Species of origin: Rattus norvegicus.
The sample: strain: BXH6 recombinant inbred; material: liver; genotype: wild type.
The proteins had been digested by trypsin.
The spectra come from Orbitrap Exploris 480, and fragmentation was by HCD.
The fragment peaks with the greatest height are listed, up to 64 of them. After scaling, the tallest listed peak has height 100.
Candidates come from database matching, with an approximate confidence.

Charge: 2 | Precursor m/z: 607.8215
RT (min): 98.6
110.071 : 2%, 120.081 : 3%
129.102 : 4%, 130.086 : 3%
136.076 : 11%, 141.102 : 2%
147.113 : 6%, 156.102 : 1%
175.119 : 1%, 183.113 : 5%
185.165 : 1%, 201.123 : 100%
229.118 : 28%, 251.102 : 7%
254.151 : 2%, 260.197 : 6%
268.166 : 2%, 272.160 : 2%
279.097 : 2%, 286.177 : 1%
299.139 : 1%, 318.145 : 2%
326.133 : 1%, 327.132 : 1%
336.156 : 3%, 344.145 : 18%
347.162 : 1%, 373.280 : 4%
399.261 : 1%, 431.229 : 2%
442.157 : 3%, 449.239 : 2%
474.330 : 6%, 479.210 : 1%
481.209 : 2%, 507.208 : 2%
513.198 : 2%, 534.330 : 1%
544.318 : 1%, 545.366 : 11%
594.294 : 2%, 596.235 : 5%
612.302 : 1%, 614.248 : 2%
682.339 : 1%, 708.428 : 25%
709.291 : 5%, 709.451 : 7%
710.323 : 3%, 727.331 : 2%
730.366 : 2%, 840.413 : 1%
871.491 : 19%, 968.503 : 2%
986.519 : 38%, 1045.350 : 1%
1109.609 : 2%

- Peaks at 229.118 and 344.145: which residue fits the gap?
  The gap is 115.027, which matches aspartate (D), residue mass 115.027.

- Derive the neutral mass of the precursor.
  A neutral mass of 1213.628 Da follows from (m/z − 1.00728) × 2.

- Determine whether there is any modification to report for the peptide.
  Nope.

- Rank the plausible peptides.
  1) DLDYYATLLK: 99%

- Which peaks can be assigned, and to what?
  y1-H2O: 129.10
y1-NH3: 130.09
imm(Y): 136.08
y1: 147.11
a2: 201.12
b2: 229.12
int DY-CO: 251.10
y2: 260.20
int ATL-H2O: 268.17
int DY: 279.10
int ATL: 286.18
int YY-CO: 299.14
int YAT-H2O: 318.15
b3-H2O: 326.13
int YY: 327.13
int YAT: 336.16
b3: 344.15
y3: 373.28
int ATLL: 399.26
int YATL: 449.24
y4: 474.33
a4: 479.21
b4: 507.21
int DYYA: 513.20
y5: 545.37
y6: 708.43
y7: 871.49
y8-H2O: 968.50
y8: 986.52

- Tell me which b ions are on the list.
  b2, b3 and b4.

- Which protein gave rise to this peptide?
  AP-1 complex subunit beta-1 (Ap1b1, P52303), residues 273 to 282.

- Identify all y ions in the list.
  y1, y2, y3, y4, y5, y6, y7 and y8.